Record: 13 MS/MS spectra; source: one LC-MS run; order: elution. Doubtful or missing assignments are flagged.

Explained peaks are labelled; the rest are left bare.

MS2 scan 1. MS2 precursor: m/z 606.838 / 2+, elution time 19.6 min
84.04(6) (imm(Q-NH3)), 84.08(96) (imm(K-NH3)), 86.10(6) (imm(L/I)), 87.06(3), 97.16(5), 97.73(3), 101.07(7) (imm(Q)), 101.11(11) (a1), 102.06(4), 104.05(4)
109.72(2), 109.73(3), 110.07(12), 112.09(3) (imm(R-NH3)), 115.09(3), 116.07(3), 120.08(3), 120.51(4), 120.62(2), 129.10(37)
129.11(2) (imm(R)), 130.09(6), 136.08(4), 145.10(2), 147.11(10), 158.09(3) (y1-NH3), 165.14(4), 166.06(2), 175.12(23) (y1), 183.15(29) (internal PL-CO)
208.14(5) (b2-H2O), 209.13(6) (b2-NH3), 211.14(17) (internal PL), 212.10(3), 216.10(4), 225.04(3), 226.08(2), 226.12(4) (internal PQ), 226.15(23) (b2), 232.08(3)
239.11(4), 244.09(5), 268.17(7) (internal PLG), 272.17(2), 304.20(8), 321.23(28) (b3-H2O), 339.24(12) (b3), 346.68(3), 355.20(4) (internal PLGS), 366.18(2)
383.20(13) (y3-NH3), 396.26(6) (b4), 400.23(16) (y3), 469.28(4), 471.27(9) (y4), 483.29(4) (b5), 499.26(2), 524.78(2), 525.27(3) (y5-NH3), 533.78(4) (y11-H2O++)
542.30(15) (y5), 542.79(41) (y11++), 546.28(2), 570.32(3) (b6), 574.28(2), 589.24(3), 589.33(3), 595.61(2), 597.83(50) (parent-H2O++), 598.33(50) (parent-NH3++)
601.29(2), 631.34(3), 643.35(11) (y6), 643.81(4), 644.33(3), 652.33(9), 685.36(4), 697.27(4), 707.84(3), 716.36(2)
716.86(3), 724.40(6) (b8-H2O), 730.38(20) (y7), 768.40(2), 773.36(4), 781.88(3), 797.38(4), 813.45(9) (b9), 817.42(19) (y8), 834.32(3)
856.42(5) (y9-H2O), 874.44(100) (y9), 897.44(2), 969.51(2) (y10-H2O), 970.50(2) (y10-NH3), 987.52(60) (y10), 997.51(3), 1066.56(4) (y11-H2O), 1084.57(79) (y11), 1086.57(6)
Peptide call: KPLGSSTAAPQR - 90%

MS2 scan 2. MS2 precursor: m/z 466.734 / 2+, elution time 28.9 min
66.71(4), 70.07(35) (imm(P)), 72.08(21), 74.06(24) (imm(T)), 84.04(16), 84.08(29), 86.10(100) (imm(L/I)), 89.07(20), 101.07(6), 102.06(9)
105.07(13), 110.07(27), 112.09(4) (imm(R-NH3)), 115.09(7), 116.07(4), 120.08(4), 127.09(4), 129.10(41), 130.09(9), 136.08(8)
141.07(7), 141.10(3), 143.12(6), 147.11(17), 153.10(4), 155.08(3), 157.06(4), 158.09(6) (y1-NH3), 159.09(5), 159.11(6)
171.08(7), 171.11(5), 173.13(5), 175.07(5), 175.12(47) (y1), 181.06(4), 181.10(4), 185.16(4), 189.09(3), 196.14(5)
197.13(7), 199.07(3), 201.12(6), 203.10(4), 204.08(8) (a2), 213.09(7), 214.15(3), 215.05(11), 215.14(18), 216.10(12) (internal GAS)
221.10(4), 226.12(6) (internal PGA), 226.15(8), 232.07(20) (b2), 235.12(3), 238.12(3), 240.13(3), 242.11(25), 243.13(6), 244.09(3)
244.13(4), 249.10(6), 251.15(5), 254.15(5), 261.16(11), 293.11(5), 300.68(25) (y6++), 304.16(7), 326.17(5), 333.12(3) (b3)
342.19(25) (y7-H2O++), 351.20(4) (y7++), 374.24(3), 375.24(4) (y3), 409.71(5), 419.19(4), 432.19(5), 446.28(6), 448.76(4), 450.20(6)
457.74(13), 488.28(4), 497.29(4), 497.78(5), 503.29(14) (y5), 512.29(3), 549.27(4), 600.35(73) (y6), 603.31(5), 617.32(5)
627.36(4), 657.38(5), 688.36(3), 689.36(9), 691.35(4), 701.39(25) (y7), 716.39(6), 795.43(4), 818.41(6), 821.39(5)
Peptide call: AC[Carbamidomethyl]TPGASLR - 99%

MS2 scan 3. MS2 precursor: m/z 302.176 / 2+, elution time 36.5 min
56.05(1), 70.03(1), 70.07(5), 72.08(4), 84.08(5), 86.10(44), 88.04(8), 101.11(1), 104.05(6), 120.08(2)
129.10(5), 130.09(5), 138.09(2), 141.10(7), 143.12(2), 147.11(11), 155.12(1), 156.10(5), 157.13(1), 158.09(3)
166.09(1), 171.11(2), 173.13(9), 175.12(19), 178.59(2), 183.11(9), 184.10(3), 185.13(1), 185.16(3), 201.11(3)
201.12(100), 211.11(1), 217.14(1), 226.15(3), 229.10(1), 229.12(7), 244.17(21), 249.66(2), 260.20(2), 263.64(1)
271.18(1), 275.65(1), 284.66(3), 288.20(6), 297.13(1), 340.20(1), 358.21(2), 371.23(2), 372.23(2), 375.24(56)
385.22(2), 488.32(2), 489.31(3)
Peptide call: no reliable match

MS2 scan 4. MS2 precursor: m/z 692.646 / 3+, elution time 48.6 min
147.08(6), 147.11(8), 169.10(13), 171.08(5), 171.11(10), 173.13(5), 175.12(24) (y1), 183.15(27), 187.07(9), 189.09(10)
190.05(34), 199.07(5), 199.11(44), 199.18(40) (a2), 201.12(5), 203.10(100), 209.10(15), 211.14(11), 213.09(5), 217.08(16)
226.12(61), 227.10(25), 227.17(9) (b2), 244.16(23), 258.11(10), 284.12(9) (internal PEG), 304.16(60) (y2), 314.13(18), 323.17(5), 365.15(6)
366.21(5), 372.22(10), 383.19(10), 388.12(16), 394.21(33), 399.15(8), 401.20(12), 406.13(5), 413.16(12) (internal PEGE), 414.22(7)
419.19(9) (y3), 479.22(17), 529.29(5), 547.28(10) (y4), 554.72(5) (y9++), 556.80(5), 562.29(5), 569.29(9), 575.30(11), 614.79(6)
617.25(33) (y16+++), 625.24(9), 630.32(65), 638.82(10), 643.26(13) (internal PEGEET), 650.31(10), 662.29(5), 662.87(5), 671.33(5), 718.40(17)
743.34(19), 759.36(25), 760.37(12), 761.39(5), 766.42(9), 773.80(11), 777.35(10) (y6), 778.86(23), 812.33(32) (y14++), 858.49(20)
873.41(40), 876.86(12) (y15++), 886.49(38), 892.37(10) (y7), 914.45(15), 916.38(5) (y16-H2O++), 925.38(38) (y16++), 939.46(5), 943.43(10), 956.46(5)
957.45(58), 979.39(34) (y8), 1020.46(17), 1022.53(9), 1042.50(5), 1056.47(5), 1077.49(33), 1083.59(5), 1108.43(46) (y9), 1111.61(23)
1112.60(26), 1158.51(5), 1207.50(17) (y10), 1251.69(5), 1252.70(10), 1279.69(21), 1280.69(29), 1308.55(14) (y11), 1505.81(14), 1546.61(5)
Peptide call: LLPEGEETVESDDDKDER - 99%
Probable co-eluting peptide: SGYGFNEPEQTR [z=2] - b4 365.15, y5 630.32, y6 759.36, y7 873.41, y9 1077.49

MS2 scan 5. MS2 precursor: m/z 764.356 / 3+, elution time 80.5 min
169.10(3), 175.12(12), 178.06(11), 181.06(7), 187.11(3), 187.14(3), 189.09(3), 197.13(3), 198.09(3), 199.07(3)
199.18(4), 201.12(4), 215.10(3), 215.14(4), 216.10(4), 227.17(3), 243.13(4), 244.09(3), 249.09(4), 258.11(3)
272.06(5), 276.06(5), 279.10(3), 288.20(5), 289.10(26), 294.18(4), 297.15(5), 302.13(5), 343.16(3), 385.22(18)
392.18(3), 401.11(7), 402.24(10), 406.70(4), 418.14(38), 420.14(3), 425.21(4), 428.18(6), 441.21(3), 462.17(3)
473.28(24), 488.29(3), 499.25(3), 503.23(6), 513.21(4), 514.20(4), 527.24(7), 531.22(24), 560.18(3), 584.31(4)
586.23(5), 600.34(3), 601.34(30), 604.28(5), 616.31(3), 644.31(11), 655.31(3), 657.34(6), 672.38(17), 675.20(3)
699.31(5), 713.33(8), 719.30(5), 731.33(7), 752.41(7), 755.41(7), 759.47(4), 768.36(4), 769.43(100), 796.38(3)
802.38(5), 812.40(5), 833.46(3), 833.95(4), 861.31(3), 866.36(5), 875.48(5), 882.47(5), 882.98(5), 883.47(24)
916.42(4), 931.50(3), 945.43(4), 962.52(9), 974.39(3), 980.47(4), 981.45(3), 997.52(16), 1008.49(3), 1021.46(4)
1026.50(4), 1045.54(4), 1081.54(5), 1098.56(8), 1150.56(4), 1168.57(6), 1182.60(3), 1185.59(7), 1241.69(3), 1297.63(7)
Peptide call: unidentified

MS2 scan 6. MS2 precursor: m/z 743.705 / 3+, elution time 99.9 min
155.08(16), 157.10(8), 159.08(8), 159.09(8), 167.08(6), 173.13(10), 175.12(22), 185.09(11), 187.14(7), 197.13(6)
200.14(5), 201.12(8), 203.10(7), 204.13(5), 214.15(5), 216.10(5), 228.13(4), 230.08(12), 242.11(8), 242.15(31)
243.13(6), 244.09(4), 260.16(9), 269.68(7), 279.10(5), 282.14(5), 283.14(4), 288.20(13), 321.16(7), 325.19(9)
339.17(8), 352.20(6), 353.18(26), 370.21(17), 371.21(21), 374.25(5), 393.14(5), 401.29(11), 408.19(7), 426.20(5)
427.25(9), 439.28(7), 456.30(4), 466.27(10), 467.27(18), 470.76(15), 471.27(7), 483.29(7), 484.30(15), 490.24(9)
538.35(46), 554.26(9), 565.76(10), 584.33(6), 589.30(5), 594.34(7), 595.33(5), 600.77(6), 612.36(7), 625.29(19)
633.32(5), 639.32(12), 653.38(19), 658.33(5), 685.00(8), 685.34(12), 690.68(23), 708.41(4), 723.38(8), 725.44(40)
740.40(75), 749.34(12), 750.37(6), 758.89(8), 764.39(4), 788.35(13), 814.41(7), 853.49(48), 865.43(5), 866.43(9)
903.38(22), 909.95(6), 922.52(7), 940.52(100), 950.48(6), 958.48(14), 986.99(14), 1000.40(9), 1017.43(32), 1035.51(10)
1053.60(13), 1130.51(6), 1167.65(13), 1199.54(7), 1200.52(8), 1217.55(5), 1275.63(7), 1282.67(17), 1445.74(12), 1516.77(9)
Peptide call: none found

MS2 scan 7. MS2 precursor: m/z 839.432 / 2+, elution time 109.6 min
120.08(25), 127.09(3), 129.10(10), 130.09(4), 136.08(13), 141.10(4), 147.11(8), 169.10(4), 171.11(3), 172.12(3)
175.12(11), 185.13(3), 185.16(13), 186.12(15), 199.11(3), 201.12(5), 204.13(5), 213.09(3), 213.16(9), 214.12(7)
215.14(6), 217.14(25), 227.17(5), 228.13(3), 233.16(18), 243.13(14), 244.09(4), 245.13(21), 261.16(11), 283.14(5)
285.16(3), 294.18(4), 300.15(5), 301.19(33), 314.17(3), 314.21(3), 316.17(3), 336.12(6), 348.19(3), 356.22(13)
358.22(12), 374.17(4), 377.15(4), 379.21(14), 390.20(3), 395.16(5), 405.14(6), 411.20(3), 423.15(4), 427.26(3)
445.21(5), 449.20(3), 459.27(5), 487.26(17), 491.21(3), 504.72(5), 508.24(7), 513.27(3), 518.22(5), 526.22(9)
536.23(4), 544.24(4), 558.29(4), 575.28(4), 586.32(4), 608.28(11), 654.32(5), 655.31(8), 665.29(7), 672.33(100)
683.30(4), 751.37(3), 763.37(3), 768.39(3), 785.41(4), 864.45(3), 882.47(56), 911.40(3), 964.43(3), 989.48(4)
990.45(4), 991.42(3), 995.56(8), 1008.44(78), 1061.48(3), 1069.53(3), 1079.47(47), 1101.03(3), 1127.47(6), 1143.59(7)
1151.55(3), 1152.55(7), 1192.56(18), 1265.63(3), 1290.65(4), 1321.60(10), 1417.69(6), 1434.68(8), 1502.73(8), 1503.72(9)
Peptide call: unassigned

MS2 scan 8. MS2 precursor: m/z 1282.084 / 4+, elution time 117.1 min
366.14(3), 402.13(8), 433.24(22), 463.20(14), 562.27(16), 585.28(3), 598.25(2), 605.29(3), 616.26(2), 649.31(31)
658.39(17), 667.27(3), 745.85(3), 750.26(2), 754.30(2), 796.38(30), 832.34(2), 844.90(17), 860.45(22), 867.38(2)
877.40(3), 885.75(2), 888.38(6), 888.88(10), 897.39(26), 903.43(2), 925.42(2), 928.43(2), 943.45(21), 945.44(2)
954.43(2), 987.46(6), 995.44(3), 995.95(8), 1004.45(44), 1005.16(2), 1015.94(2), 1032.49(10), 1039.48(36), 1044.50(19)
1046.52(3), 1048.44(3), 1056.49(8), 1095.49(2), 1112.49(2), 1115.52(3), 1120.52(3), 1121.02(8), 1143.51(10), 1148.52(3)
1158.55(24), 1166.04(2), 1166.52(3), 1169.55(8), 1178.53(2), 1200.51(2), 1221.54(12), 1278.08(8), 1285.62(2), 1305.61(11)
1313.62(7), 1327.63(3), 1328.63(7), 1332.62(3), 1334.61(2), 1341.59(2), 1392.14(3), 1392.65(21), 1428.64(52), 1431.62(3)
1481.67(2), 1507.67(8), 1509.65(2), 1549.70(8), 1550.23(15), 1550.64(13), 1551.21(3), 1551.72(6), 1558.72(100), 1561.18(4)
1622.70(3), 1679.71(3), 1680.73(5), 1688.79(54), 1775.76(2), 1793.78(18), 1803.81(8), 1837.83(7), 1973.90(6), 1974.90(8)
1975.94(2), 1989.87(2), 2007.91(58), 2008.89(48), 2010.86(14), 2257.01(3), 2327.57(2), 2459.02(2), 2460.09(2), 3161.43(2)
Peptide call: unassigned

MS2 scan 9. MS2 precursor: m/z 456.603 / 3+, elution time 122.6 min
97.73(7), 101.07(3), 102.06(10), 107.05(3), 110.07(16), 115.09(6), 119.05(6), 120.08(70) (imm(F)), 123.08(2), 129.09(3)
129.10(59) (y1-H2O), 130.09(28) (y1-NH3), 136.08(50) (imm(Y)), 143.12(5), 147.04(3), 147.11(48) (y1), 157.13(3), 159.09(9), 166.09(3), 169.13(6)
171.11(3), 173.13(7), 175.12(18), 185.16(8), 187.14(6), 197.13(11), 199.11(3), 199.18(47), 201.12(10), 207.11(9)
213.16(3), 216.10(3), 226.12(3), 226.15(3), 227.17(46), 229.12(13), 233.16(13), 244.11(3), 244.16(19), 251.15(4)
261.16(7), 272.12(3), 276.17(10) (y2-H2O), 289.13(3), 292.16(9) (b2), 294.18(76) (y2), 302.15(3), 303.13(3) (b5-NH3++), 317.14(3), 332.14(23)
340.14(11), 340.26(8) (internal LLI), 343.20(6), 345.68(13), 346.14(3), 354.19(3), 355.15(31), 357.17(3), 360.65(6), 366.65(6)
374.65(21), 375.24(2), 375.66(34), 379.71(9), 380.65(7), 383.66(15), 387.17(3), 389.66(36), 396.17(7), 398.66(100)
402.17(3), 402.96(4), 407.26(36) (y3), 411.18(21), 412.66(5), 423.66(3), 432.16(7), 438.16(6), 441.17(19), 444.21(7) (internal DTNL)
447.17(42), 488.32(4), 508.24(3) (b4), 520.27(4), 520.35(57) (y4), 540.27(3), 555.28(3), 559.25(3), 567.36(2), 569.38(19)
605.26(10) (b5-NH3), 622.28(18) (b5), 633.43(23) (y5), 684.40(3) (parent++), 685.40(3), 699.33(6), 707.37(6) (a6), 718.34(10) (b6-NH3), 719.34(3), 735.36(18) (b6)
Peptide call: YKDTNLLILFK - 99%

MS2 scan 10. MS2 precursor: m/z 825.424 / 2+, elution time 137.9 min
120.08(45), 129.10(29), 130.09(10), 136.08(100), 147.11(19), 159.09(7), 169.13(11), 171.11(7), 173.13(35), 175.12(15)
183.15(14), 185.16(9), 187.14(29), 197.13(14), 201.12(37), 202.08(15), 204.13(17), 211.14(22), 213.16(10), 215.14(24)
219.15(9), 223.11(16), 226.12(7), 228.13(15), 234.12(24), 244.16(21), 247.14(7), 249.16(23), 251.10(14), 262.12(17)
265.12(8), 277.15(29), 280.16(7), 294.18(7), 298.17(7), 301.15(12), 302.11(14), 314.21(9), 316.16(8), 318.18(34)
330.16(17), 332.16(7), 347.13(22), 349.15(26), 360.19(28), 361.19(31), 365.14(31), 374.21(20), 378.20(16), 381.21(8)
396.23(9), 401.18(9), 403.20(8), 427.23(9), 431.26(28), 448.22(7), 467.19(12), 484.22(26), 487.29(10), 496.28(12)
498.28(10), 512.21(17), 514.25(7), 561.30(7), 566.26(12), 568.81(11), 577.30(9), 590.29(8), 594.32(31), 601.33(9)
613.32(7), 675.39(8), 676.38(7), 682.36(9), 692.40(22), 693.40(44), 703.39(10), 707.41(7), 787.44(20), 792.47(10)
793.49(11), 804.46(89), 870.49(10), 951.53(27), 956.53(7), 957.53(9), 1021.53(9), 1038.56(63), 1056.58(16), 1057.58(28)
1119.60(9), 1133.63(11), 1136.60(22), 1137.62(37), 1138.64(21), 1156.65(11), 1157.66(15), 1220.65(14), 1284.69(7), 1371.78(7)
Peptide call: not identified

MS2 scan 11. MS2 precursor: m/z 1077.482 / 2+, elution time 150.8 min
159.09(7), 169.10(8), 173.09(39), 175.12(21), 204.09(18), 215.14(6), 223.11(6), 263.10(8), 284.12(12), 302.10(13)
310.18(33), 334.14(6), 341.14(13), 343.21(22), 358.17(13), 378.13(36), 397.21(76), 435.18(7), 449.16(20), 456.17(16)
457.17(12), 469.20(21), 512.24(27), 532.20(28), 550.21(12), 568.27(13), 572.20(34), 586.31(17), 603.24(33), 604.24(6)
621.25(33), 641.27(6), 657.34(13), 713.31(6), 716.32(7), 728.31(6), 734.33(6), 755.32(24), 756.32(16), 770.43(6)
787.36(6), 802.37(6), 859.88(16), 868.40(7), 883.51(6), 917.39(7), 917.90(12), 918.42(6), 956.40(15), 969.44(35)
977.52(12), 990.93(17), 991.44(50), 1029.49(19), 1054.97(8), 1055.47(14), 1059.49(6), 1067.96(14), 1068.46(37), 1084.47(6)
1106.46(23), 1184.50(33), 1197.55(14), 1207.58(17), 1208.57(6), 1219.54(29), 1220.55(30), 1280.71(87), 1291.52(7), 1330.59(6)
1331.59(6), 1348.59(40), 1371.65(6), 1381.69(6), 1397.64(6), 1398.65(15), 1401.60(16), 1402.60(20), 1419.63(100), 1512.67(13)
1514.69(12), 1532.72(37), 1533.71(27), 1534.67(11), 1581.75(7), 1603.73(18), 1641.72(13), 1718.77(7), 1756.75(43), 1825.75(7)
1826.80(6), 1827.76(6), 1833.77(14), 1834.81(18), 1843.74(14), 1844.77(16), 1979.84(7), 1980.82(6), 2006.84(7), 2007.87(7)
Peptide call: unassigned

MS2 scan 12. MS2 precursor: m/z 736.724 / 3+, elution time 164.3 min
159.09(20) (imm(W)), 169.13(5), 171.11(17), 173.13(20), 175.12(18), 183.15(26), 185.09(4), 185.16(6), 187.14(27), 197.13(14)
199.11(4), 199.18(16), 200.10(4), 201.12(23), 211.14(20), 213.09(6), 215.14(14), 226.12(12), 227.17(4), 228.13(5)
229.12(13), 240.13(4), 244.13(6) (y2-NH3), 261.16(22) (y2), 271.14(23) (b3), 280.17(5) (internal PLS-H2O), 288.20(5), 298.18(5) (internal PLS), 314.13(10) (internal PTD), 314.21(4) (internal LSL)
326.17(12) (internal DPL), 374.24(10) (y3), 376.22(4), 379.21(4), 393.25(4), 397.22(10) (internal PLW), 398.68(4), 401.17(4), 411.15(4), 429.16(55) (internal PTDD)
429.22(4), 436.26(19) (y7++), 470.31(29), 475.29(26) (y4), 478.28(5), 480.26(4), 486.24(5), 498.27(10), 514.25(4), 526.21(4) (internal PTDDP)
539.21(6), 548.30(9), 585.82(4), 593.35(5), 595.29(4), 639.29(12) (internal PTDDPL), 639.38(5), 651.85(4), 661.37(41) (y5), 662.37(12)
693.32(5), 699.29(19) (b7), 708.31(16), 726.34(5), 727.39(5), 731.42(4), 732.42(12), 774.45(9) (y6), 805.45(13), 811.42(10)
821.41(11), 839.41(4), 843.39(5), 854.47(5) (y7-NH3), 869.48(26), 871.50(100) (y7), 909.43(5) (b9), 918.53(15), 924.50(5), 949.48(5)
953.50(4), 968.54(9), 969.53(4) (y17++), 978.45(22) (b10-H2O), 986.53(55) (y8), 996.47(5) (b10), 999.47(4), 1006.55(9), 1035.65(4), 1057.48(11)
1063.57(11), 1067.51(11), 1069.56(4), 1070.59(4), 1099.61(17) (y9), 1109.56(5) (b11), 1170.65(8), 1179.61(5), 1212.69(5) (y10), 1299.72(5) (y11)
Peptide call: AAQPTDDPLSLLDPLWTLNK - 99%

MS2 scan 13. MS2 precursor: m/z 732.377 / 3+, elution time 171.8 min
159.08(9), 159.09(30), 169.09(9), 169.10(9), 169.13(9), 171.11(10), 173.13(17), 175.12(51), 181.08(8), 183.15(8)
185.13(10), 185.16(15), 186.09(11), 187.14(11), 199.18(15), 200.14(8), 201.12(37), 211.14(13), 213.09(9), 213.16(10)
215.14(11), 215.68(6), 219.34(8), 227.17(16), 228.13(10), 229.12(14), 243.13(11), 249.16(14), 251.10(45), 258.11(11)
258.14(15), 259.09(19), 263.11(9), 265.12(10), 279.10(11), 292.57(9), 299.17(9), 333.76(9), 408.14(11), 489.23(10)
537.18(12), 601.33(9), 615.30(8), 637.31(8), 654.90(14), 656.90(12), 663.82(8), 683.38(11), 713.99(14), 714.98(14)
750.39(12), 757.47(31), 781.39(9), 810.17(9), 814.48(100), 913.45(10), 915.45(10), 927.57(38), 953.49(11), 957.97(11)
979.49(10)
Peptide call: none found

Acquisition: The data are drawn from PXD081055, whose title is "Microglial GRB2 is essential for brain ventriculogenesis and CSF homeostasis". Sample organism: Mus musculus. Whole brain lysed in RIPA, reduced, alkylated, chloroform/methanol precipitated, LysC/trypsin digested, C18 desalted; nanoLC (nanoACQUITY C18, 180 min gradient) on Q Exactive Plus, data-dependent top-20 HCD, label-free quantification. Recorded for this sample: material: whole brain; genotype: microglia-specific Grb2 knockout (Cx3cr1-Cre Grb2 fl/fl); health: hydrocephalus. The enzyme used for digestion was trypsin. Peptides were fragmented with HCD and the spectra were recorded on Q Exactive Plus.